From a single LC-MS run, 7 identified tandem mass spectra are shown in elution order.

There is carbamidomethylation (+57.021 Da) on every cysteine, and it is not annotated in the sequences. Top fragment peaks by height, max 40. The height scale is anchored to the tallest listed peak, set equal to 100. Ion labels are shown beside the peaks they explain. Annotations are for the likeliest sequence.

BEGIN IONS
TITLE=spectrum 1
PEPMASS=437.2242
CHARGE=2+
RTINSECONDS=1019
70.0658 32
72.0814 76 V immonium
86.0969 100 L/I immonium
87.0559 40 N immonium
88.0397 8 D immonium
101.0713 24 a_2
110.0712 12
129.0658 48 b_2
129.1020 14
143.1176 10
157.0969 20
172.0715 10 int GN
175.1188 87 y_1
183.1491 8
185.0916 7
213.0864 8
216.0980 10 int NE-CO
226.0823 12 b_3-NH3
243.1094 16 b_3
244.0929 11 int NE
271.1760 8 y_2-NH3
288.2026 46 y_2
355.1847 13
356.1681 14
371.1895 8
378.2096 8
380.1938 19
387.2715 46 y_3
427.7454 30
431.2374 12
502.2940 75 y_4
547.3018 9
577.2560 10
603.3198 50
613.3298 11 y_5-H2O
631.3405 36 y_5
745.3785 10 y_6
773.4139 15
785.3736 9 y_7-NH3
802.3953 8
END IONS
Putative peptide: AGNEDVIR
Posterior probability: 0.99

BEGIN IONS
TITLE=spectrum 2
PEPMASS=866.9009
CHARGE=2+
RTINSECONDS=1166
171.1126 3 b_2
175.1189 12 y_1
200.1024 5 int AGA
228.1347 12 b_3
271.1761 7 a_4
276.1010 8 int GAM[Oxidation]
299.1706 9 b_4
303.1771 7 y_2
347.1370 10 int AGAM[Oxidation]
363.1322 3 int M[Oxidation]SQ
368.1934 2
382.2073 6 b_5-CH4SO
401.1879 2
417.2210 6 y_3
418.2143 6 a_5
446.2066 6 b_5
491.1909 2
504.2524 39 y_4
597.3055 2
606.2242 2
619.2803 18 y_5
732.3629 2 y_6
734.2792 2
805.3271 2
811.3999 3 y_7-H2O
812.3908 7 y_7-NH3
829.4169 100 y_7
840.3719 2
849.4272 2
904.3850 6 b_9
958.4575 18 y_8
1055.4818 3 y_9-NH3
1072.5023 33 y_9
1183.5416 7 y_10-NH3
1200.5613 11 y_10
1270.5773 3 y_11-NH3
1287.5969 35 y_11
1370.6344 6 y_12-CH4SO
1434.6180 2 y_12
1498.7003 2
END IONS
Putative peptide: VAGAM[Oxidation]SQNEPLDSNQR
Posterior probability: 0.99

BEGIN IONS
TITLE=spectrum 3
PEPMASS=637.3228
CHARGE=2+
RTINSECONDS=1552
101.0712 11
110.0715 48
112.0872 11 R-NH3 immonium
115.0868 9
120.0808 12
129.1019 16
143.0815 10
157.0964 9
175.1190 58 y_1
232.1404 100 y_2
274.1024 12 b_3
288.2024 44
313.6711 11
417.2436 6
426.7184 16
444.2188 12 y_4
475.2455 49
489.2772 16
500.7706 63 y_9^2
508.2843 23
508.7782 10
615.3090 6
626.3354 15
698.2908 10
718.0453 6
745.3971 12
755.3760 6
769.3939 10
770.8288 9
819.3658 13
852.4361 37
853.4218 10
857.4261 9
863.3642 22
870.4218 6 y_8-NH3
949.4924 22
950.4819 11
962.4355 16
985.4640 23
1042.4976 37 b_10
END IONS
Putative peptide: TGDLGMVRPDGR
Posterior probability: 0.90
Probable co-eluting peptide: ADGAHTYFVPPEHTAAAR, charge 3, m/z 637.64; its peaks: y_5 = 489.2772 | y_6 = 626.3354 | y_7 = 755.3760 | y_8 = 852.4361 | b_8 = 863.3642 | b_9 = 962.4355

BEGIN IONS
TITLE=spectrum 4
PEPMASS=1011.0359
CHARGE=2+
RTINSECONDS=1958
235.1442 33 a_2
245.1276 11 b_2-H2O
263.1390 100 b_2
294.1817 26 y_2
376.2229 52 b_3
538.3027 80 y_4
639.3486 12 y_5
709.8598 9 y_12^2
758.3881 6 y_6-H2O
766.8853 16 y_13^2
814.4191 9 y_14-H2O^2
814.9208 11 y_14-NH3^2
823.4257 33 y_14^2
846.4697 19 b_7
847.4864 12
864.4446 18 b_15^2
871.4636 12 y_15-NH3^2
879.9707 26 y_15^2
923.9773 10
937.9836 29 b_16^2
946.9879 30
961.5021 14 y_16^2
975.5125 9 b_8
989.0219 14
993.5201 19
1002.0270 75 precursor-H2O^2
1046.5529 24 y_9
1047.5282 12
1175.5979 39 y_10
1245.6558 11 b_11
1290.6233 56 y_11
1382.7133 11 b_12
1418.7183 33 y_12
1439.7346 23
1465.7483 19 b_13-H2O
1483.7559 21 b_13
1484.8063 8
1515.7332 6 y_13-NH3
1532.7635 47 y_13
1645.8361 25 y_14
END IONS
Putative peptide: VYILNKDEGGRHTPFFK
Posterior probability: 0.99

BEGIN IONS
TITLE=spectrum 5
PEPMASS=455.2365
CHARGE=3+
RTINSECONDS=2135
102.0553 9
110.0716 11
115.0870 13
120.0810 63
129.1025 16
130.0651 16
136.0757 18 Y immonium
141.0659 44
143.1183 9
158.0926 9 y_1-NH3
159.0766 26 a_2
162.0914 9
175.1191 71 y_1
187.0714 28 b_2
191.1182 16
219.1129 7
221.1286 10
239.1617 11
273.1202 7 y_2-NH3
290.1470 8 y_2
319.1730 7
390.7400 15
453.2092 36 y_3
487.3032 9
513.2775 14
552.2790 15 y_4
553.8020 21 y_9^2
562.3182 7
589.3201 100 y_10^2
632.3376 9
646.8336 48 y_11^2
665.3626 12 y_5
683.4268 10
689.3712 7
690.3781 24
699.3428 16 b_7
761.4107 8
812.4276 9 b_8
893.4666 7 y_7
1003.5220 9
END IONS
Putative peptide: ADAGRLDLVYDR
Posterior probability: 0.99

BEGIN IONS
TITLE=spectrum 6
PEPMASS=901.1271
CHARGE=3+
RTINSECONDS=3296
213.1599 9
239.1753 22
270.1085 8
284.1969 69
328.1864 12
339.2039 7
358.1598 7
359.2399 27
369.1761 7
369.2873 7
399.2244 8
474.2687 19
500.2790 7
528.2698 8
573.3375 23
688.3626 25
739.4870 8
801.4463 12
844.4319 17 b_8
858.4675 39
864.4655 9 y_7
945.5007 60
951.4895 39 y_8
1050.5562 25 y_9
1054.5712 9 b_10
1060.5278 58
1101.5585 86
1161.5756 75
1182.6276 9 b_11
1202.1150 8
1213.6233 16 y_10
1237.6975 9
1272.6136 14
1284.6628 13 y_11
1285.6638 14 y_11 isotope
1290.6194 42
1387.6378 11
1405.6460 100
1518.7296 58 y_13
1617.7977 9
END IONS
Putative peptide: GFDRPGITPLQSM[Oxidation]AYVSFQELATR selected as M+1
Posterior probability: 0.90

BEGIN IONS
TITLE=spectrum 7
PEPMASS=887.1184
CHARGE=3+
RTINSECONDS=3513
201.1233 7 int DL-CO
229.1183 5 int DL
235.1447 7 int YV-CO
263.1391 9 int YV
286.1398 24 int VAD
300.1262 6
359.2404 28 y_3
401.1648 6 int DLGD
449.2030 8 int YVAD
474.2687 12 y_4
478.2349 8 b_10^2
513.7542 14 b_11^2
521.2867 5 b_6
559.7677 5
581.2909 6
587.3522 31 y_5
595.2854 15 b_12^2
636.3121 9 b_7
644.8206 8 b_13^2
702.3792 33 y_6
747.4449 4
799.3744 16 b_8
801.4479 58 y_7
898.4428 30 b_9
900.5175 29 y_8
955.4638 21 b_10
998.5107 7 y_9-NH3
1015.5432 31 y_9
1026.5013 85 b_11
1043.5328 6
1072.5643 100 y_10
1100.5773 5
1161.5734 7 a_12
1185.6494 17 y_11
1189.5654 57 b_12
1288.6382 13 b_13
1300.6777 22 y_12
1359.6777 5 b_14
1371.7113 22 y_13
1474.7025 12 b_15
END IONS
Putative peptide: AAAAVHDYVGAYVADLGDVVDLDAIR
Posterior probability: 0.99

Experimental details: The origin of the sample is Frankia alni ACN14a. Proteins briefly run into SDS-PAGE, excised as a single band, trypsin-digested; peptides analysed by nanoLC-MS/MS on a Q Exactive HF. Sample details: strain: ACN14a. Digestion: trypsin.